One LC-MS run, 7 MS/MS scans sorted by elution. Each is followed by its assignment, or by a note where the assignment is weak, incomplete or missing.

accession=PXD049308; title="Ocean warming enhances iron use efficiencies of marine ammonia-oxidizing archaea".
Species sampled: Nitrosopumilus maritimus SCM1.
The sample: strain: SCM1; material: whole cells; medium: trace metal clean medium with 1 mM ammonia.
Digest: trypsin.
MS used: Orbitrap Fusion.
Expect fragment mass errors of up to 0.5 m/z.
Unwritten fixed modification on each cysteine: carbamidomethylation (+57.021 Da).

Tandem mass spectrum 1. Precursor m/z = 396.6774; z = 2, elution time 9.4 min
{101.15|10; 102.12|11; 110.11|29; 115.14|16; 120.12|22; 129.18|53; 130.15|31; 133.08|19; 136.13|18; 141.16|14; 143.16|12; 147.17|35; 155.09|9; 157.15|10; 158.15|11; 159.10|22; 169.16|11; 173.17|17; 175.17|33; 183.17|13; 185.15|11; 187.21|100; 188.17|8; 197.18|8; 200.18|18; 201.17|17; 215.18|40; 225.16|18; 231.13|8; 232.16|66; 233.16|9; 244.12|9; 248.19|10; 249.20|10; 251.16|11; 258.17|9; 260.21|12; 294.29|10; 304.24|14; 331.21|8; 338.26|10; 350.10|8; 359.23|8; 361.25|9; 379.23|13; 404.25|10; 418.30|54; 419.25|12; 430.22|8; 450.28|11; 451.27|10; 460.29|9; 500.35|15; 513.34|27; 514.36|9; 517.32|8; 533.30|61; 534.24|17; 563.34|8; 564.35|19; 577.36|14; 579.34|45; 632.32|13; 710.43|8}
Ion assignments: none made
Putative peptide: not identified
Observed mass: 791.340 Da

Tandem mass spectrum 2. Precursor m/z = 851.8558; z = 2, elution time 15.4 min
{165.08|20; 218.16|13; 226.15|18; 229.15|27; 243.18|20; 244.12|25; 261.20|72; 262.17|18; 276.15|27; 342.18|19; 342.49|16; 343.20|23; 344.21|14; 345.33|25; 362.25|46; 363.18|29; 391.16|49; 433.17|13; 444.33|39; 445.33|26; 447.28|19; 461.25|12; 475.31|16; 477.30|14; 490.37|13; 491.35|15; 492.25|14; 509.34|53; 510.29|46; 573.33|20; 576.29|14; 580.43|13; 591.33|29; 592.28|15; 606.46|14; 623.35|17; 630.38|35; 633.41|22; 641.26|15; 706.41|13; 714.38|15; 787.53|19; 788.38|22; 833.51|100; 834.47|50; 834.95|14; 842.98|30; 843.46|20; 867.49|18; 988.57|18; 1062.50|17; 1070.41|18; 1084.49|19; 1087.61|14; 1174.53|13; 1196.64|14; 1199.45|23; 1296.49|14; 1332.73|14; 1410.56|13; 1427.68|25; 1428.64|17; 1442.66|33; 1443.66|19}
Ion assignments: none made
Putative peptide: no reliable match
Observed mass: 1701.697 Da

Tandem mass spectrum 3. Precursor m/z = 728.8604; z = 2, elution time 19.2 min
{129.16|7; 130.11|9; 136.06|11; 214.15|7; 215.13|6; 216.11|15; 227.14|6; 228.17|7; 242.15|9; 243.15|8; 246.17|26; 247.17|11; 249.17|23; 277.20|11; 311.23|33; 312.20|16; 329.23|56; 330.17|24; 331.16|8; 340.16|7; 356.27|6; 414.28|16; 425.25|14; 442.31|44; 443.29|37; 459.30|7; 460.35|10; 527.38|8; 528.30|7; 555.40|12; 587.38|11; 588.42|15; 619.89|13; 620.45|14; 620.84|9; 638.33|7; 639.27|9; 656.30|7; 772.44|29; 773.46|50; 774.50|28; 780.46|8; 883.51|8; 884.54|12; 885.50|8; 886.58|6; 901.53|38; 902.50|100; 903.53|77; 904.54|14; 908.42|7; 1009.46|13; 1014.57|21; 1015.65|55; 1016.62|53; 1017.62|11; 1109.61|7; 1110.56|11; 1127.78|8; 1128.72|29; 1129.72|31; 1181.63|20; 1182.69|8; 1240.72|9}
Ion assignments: none made
Putative peptide: unassigned
Observed mass: 1455.706 Da

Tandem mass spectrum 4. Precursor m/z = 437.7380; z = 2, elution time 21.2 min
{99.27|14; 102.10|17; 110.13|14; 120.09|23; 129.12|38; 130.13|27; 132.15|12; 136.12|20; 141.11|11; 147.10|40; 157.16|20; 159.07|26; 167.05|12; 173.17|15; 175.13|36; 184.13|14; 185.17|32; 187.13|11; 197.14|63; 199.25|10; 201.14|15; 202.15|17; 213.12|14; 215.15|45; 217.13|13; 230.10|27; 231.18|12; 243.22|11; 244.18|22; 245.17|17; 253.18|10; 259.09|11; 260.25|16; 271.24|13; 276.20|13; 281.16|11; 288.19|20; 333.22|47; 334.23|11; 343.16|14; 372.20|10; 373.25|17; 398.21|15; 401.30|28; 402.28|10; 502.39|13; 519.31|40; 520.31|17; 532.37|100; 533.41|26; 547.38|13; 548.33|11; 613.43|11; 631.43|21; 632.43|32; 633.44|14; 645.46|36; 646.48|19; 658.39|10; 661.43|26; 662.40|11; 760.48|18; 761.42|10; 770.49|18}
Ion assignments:
* 102.10 = a1
* 129.12 = y1-H2O
* 147.10 = y1
* 159.07 = Imm-W
* 215.15 = a2
* 243.22 = b2
* 276.20 = y2
* 333.22 = y3
* 519.31 = y4
* 520.31 = y4+i
* 632.43 = y5
* 633.44 = y5+i
Putative peptide: EILWGEK, 95%
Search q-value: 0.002
Observed mass: 873.461 Da
Order taken from the database: E1-I2

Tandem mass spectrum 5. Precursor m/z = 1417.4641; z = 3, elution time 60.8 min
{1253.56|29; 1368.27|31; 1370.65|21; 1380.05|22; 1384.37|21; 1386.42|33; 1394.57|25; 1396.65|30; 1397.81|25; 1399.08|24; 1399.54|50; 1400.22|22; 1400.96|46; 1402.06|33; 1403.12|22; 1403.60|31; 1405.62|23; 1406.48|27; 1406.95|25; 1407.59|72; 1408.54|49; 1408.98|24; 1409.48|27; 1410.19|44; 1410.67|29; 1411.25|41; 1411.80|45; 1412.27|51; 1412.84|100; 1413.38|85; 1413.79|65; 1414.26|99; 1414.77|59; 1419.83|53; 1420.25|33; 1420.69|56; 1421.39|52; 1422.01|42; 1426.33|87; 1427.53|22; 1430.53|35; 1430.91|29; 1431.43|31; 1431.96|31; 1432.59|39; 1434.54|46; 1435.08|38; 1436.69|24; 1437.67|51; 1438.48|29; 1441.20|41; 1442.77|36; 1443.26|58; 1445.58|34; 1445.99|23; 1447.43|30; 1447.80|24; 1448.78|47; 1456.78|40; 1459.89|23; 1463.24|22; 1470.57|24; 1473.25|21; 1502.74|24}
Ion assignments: none made
Putative peptide: unassigned
Observed mass: 4249.370 Da

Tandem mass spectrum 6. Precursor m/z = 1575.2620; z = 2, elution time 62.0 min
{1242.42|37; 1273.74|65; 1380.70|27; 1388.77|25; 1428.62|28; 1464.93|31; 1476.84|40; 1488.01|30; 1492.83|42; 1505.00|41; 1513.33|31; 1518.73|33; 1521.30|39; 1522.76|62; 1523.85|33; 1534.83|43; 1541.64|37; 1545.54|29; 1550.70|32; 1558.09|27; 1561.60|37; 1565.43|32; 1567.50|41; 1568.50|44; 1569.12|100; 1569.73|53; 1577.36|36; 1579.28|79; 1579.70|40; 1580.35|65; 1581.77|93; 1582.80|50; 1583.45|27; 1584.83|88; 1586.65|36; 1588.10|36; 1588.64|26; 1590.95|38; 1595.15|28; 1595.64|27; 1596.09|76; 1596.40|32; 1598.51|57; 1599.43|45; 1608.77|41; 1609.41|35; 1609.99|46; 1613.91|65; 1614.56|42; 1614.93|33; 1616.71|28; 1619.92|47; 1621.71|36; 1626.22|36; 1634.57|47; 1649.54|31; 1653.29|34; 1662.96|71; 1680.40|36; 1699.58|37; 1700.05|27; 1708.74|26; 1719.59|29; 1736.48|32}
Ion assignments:
* 1534.83 = b14
* 1662.96 = b15
Putative peptide: IFTALYFDYAASGNKSGYGIISEYNADAK, 30%
Observed mass: 3148.509 Da

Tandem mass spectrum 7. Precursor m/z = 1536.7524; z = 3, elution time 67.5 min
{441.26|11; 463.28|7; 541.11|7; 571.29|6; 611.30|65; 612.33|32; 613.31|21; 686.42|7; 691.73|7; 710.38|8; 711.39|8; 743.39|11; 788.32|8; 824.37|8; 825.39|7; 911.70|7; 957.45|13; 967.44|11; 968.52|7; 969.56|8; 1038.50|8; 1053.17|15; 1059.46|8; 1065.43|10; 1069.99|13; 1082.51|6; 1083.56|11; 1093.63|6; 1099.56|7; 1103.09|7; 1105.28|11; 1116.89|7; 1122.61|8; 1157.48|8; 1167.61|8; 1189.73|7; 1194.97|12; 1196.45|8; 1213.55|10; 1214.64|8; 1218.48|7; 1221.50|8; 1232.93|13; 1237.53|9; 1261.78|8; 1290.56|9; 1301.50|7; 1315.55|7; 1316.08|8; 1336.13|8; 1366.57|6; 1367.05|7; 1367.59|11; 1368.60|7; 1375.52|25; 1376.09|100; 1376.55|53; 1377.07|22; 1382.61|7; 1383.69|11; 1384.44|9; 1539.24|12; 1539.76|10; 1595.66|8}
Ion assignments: none made
Putative peptide: no confident match
Observed mass: 4607.235 Da